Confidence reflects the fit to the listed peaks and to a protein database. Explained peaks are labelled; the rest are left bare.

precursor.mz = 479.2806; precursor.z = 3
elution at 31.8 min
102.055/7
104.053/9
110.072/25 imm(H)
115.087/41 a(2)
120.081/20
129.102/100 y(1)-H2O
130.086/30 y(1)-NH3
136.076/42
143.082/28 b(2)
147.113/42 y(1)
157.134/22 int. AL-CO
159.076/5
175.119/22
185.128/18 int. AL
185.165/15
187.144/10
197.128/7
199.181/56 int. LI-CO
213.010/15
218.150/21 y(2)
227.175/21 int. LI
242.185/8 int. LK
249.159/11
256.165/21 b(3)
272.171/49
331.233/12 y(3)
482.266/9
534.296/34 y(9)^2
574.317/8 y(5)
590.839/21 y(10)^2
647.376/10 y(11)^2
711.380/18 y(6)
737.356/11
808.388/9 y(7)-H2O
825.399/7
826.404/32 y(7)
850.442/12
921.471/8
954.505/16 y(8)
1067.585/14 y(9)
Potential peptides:
* AALILKDHQDLAK [99%]
Chemical formula: C64H110N18O19
Calculated monoisotopic mass: 1434.8195 Da
Precursor error: +0.4 ppm
From protein: Nck-associated protein 1 (DPMN_007431, A0A9D4MXC6)
Residues: 517-529
Organism: Dreissena polymorpha

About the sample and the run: The biological source of the sample is Dreissena polymorpha. Protease used: trypsin. Instrument for these spectra: Q Exactive.